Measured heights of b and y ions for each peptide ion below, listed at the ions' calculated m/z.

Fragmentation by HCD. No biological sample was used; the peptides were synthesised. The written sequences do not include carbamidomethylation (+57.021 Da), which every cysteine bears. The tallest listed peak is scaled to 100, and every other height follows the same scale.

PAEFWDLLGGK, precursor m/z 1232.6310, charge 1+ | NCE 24
(746.314 26) b6
(859.398 69) b7
(935.499 32) y8
(972.483 100) b8
(1029.504 30) b9
(1086.526 30) b10

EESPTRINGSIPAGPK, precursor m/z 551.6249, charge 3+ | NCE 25
(147.113 8) y1
(235.142 15) y5^2
(244.166 3) y2
(259.092 13) b2
(301.187 2) y3
(420.732 2) y9^2
(469.277 62) y5
(555.325 9) y11^2
(582.361 11) y6
(605.849 20) y12^2
(654.375 88) y13^2
(669.393 4) y7
(697.891 100) y14^2
(726.414 19) y8
(762.412 6) y15^2
(840.457 14) y9
(953.541 2) y10

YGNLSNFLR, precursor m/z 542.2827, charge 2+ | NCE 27
(175.119 11) y1
(221.092 23) b2
(288.203 7) y2
(335.135 49) b3
(375.219 1) y6^2
(432.240 4) y7^2
(435.271 8) y3
(448.219 7) b4
(460.751 1) y8^2
(535.251 2) b5
(549.314 23) y4
(636.346 100) y5
(649.294 1) b6
(749.430 29) y6
(796.362 1) b7
(863.473 26) y7
(909.446 1) b8
(920.495 37) y8

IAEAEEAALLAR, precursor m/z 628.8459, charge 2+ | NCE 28
(175.119 10) y1
(185.128 100) b2
(246.156 24) y2
(307.703 1) y6^2
(314.171 51) b3
(359.240 29) y3
(372.224 1) y7^2
(385.208 19) b4
(436.745 1) y8^2
(472.264 1) y9^2
(472.324 23) y4
(514.251 7) b5
(536.785 4) y10^2
(543.361 33) y5
(572.304 2) y11^2
(614.398 36) y6
(643.293 3) b6
(714.330 3) b7
(743.441 36) y7
(785.368 3) b8
(872.484 34) y8
(898.452 2) b9
(943.521 37) y9
(1011.536 1) b10
(1072.563 32) y10
(1082.573 1) b11
(1143.600 18) y11

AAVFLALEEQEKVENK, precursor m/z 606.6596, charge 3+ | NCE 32
(143.081 34) b2
(147.113 10) y1
(242.150 48) b3
(261.156 55) y2
(389.218 12) b4
(390.198 14) y3
(489.267 17) y4
(502.256 7) y8^2
(566.778 24) y9^2
(573.340 2) b6
(617.362 15) y5
(623.320 48) y10^2
(658.838 100) y11^2
(715.380 69) y12^2
(746.404 13) y6
(788.914 59) y13^2
(838.449 17) y14^2
(874.463 15) y7
(1003.505 26) y8
(1132.548 34) y9
(1245.632 17) y10
(1316.669 21) y11

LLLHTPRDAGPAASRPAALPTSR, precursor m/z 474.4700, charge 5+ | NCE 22
(175.119 1) y1
(227.175 2) b2
(230.629 30) y4^2
(262.151 2) y2
(287.171 1) y5^2
(340.259 1) b3
(358.873 1) b10^3
(363.199 8) y3
(432.246 1) y13^3
(460.251 43) y4
(473.777 1) b8^2
(474.932 2) y15^3
(477.318 1) b4
(509.296 1) b9^2
(519.627 1) b15^3
(528.301 4) y10^2
(537.806 18) b10^2
(563.820 10) y11^2
(565.308 2) y17^3
(573.336 1) y5
(575.657 6) b17^3
(578.366 1) b5
(586.333 1) b11^2
(597.659 1) y18^3
(599.336 100) b18^3
(599.339 100) y12^2
(621.851 3) b12^2
(637.030 33) b19^3
(657.370 1) b13^2
(812.462 1) y8
(862.981 1) b17^2
(898.500 3) b18^2

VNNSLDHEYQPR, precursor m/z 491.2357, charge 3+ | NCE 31
(175.119 5) y1
(214.119 20) b2
(272.172 18) y2
(282.150 1) y4^2
(328.162 1) b3
(400.230 8) y3
(415.194 18) b4
(415.201 18) y6^2
(472.715 11) y7^2
(529.257 15) y8^2
(563.294 22) y4
(572.773 33) y9^2
(629.794 71) y10^2
(643.305 1) b6
(649.294 1) b11^2
(686.816 100) y11^2
(692.336 19) y5
(780.363 3) b7
(829.395 13) y6
(944.422 12) y7
(1057.506 5) y8
(1144.538 2) y9

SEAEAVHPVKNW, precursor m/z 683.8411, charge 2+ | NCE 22
(205.097 11) y1
(217.082 19) b2
(288.119 15) b3
(319.140 47) y2
(417.162 14) b4
(447.235 26) y3
(475.764 5) y8^2
(488.199 21) b5
(524.775 17) b10^2
(540.285 9) y9^2
(575.804 41) y10^2
(581.796 66) b11^2
(587.267 35) b6
(640.325 6) y11^2
(643.356 100) y5
(724.326 99) b7
(780.415 59) y6
(879.484 17) y7
(920.447 33) b9
(950.521 17) y8
(1048.542 66) b10
(1079.563 8) y9
(1150.600 14) y10

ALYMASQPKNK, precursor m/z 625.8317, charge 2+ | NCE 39
(147.113 8) y1
(185.128 34) b2
(261.156 38) y2
(348.192 22) b3
(389.251 8) y3
(452.239 2) y8^2
(479.232 1) b4
(486.303 100) y4
(550.269 2) b5
(614.362 2) y5
(701.394 17) y6
(772.431 37) y7
(903.472 22) y8
(1066.535 10) y9

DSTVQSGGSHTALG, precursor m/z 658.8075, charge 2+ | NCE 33
(189.123 38) y2
(203.066 19) b2
(260.160 2) y3
(304.114 69) b3
(361.208 3) y4
(403.182 29) b4
(457.720 8) y10^2
(498.267 23) y5
(507.254 3) y11^2
(529.231 2) b11^2
(531.241 6) b5
(585.299 7) y6
(618.273 6) b6
(642.321 10) y7
(699.342 43) y8
(786.374 100) y9
(914.433 53) y10
(956.407 2) b10
(1013.501 20) y11
(1057.454 5) b11
(1114.549 4) y12
(1128.492 11) b12

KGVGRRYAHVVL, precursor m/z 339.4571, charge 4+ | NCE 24
(132.102 24) y1
(231.170 4) y2
(342.530 27) b9^3
(375.553 14) b10^3
(408.576 3) b11^3
(409.243 1) b7^2
(409.575 1) y11^3
(444.762 1) b8^2
(513.291 100) b9^2
(562.825 32) b10^2